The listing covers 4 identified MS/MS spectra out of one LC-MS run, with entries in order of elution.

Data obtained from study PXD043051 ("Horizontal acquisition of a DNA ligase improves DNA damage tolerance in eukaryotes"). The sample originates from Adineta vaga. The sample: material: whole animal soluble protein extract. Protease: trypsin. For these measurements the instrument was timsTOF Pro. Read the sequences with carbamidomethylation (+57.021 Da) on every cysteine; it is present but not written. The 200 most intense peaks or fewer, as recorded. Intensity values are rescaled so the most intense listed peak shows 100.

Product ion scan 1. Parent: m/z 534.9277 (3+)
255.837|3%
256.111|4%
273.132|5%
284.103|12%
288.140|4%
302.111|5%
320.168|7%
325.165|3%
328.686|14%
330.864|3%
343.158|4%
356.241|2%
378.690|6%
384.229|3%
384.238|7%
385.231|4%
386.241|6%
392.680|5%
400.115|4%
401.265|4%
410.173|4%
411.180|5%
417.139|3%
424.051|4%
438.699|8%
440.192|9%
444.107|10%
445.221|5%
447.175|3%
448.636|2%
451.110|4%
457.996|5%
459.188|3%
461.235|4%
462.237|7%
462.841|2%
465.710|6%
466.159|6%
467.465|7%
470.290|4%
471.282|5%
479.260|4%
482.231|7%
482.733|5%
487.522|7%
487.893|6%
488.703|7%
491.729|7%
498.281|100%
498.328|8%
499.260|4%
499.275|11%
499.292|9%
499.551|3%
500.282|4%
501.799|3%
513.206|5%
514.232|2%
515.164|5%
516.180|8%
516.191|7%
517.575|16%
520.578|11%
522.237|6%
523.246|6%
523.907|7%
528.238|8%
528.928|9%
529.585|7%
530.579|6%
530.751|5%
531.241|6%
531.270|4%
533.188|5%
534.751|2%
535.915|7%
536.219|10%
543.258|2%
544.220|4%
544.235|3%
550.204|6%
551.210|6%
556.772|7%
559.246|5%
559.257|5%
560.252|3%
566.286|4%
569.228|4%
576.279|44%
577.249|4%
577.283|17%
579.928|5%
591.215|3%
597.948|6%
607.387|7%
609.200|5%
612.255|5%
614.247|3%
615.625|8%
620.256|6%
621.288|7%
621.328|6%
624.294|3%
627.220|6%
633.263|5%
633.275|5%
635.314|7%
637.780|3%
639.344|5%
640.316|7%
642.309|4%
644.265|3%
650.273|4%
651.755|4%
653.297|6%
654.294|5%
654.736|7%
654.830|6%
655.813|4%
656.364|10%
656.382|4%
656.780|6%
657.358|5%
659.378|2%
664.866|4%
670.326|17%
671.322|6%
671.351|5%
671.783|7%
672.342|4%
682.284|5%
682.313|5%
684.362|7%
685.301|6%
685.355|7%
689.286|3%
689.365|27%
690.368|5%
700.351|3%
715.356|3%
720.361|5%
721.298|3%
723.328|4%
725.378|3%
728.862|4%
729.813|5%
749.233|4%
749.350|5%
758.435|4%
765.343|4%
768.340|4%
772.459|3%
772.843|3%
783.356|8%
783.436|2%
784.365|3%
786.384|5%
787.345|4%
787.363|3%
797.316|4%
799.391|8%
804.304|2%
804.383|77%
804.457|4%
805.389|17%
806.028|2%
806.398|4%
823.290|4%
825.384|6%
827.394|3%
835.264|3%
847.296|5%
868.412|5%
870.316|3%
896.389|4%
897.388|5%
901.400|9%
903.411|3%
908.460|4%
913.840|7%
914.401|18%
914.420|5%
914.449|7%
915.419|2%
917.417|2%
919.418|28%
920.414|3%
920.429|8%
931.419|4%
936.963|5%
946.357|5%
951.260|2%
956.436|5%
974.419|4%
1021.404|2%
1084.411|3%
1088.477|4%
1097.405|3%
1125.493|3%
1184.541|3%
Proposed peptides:
#1 RGGINWDDINWEK | high
Modified residues: none
Chemical formula: C71H103N21O22
Error: +1.6 ppm
Protein: Uncharacterized protein (EDS130_LOCUS19632, A0A815N972)
Stretches of unproven order: R1-I4, W11-K13
Peaks accounted for:
b5	498.281
y6	804.383
y4	576.279
y7	919.418
y5	689.365
y6+i	805.389
y4+i	577.283
a6	656.364
precursor-H2O^3	528.928
y7-H2O	901.400
y7+i	920.429
b7	799.391
b6	684.362
b4	384.238
y3	462.237
y5-H2O	671.351
y4-NH3	559.257
b8	914.420
y6-H2O	786.384
b8-NH3	897.388
y5+i	690.368
y6+2i	806.398
y8-NH3	1088.477
y5-NH3	672.342
y7+i	920.414
y6-NH3	787.363
internal-INWE	543.258
a4	356.241
b8+i	915.419

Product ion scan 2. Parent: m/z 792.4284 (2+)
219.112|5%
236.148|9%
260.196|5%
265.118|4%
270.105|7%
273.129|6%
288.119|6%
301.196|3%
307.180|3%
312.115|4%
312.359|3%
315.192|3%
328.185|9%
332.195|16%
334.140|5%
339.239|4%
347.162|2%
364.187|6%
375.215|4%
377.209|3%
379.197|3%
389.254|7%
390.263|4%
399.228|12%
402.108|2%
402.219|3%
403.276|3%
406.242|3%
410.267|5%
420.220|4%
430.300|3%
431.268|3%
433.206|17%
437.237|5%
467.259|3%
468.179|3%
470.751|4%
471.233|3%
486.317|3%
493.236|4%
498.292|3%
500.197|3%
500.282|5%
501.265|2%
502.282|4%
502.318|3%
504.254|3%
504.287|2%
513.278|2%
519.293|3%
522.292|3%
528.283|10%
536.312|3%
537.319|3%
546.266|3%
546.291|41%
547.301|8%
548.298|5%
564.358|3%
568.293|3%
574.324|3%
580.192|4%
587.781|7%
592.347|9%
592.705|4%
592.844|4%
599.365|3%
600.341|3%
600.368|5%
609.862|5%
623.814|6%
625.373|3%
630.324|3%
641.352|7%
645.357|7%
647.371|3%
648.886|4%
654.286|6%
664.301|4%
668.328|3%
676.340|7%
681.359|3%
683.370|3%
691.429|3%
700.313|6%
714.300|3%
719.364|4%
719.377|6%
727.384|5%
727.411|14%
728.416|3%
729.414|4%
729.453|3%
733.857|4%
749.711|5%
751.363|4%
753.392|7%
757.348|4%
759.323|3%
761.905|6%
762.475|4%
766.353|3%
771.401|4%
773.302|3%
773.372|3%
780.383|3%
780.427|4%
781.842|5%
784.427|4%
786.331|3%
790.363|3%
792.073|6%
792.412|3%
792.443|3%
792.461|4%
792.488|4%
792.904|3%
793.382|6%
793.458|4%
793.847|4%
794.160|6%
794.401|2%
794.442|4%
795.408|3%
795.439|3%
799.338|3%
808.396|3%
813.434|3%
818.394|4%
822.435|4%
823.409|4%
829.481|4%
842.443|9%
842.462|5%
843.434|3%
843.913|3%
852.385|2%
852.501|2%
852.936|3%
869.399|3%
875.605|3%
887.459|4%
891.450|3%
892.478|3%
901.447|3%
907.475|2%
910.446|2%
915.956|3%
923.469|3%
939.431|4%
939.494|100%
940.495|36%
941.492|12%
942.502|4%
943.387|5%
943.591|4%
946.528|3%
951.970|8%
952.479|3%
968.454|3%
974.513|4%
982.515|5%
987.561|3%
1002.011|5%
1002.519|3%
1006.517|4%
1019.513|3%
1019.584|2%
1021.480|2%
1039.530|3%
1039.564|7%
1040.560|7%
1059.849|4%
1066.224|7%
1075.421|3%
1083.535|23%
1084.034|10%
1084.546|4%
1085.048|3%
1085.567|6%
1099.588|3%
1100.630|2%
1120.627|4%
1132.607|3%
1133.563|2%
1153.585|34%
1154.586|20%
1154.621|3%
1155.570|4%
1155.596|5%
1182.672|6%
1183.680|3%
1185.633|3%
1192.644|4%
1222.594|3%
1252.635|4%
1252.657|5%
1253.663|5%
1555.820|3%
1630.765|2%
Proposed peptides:
#1 FALVDVPDYYILR | high
Modified residues: none
Chemical formula: C77H114N16O20
Error: +1.7 ppm
Stretches of unproven order: F1-A2, Y9-R13
Peaks accounted for:
y7	939.494
b5	546.291
y7+i	940.495
y9	1153.585
y9+i	1154.586
b3	332.195
y5	727.411
y7+2i	941.492
b5-H2O	528.283
internal-LVD	328.185
y6	842.443
b6	645.357
y9+2i	1155.596
y10+i	1253.663
y10	1252.657
b2	219.112
y7+3i	942.502
b4	431.268
y5+i	728.416
y11^2	683.370
y9-H2O^2	568.293

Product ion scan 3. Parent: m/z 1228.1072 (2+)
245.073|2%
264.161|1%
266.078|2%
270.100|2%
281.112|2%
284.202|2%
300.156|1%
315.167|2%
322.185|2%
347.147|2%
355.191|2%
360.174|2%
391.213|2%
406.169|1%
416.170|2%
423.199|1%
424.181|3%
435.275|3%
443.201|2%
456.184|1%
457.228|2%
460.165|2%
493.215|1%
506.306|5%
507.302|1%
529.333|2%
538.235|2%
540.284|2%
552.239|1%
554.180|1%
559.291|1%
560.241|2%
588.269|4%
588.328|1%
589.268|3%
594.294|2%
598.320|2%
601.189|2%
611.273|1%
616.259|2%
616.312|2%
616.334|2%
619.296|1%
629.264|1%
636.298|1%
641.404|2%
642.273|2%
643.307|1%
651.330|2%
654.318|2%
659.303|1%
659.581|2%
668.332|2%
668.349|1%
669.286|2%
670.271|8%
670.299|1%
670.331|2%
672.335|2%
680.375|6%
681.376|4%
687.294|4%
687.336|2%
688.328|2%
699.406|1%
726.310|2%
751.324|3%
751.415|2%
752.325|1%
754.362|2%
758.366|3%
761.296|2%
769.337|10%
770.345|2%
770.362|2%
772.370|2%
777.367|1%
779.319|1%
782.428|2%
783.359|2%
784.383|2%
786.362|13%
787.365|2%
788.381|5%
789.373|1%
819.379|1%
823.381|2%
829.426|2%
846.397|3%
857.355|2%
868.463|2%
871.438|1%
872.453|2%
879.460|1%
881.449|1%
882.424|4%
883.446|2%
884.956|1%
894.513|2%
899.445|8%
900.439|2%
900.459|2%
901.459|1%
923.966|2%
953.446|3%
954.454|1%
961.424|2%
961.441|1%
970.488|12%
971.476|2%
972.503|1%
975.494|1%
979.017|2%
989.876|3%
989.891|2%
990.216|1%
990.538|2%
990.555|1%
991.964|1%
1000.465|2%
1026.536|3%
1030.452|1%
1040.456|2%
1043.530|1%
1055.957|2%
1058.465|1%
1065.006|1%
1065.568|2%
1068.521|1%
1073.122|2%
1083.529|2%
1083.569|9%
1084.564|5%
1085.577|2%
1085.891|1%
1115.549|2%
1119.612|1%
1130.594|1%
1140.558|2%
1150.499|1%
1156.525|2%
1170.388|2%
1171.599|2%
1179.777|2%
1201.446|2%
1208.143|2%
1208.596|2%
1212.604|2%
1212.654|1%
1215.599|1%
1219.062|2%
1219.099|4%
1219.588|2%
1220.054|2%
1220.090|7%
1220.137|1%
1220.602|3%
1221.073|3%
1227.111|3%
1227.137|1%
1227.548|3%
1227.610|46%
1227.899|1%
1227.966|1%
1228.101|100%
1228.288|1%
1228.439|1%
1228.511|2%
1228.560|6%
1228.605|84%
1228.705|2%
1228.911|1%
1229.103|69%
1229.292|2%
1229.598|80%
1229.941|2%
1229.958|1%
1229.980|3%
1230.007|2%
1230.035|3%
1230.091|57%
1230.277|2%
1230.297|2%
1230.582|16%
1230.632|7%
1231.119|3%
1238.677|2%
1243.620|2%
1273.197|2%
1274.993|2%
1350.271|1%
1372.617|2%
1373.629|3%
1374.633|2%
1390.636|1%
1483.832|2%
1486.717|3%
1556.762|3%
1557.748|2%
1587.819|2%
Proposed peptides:
#1 NIGSDEAVLAICEGFKASSALFR | fairly high
Modified residues: only the fixed ones
Chemical formula: C107H171N29O35S
Error: -8.7 ppm
Stretches of unproven order: N1-E6, G14-K16, F22-R23
Peaks accounted for:
b8	786.362
b10	970.488
b8-NH3	769.337
b11	1083.569
b9	899.445
b7-NH3	670.271
y6	680.375
y4	506.306
b11+i	1084.564
b9-NH3	882.424
precursor-H2O^2	1219.099
y6+i	681.376
b7	687.294
a8	758.366
b10-NH3	953.446
b13+i	1373.629
y14	1556.762
y3	435.275
b6	616.259
y11-NH3^2	598.320
y2	322.185
b7-H2O	669.286
b8+i	787.365
b13	1372.617
y7	751.415
b11-H2O	1065.568
b13+2i	1374.633
b12	1243.620
b8-NH3+i	770.345
b9-H2O	881.449
a12	1215.599
internal-EAV	300.156
a7	659.303
b10-NH3+i	954.454
y11	1212.654

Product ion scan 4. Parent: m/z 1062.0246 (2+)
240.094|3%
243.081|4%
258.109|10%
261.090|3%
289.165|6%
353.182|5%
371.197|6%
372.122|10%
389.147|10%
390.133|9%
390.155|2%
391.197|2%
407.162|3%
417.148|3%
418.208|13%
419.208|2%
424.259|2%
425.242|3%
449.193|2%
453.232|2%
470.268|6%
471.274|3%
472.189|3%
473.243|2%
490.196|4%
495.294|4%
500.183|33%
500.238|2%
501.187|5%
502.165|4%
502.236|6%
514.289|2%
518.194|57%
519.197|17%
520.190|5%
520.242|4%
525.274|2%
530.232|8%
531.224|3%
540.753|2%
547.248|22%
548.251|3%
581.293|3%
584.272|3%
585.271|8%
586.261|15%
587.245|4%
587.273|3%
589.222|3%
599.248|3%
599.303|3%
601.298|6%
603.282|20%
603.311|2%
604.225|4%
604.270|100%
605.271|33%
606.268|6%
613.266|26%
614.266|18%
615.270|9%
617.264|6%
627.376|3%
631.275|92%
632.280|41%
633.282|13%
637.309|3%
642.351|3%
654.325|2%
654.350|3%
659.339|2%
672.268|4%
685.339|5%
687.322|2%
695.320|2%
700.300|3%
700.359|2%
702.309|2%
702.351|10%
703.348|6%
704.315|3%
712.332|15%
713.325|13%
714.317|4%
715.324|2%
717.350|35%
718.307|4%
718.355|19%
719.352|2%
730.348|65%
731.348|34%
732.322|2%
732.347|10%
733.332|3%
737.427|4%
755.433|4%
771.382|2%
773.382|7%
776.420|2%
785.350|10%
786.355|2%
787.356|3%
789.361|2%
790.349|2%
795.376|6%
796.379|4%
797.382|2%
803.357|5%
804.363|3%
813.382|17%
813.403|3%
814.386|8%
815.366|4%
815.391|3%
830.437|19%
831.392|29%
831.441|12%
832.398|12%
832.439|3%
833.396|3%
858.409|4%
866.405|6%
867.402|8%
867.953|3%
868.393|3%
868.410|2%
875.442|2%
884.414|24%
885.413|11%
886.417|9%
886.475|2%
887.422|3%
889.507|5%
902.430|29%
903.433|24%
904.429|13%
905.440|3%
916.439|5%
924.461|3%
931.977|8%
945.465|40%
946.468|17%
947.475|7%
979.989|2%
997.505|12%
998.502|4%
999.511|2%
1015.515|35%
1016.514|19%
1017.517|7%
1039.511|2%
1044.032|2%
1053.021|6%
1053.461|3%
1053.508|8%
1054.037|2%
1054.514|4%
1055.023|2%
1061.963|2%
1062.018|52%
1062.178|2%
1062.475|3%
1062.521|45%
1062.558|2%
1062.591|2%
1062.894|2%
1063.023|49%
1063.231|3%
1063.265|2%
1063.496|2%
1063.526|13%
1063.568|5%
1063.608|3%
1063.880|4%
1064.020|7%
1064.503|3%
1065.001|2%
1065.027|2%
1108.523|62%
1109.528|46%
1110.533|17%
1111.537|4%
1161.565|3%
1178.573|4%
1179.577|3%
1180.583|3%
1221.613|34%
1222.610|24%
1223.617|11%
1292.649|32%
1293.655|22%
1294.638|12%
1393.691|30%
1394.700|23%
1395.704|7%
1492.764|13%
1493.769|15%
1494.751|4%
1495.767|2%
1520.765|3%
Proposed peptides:
#1 EMEQIVTAIYDLLGEENR | high
Modified residues: none
Chemical formula: C91H147N23O33S
Error: +4.4 ppm
Stretches of unproven order: N17-R18
Peaks accounted for:
y5	604.270
b5	631.275
b6	730.348
y9	1108.523
b4	518.194
precursor^2	1062.018
y9+i	1109.528
precursor^2+i	1062.521
b5+i	632.280
y8	945.465
b9	1015.515
y6	717.350
b6+i	731.348
y10	1221.613
b4-H2O	500.183
y5+i	605.271
y11	1292.649
y12	1393.691
b8	902.430
b7	831.392
b5-H2O	613.266
y10+i	1222.610
b8-H2O	884.414
b8+i	903.433
y12+i	1394.700
y4	547.248
y11+i	1293.655
a5	603.282
y6+i	718.355
b9+i	1016.514
y7	830.437
b5-H2O+i	614.266
b4+i	519.197
y8+i	946.468
b7-H2O	813.382
y9+2i	1110.533
y13+i	1493.769
y5-H2O	586.261
b6-H2O	712.332
b6-NH3	713.325
y3	418.208
b8+2i	904.429
y13	1492.764
b5+2i	633.282
y7+i	831.441
b7+i	832.398
y17^2	997.505
b8-H2O+i	885.413
y10+2i	1223.617
a6	702.351
b6+2i	732.347
internal-EQ	258.109
b3-H2O	372.122
internal-MEQ	389.147
b5-H2O+2i	615.270
b3	390.133
b8-H2O+2i	886.417
precursor-NH3^2	1053.508
y16^2	931.977
b7-H2O+i	814.386
y12+2i	1395.704
y8+2i	947.475
b9+2i	1017.517
internal-MEQI	502.236
precursor-H2O^2	1053.021
a6+i	703.348
y2	289.165
b4-H2O+i	501.187
y9+3i	1111.537
a4	490.196
y5-NH3	587.245
b10	1178.573
b2-H2O	243.081
y4+i	548.251
y7-NH3	813.403
b7+2i	833.396
b7-H2O+2i	815.391
b2	261.090
y7+2i	832.439
b8+3i	905.440
b10+2i	1180.583
b8-H2O+3i	887.422
b10+i	1179.577
y3+i	419.208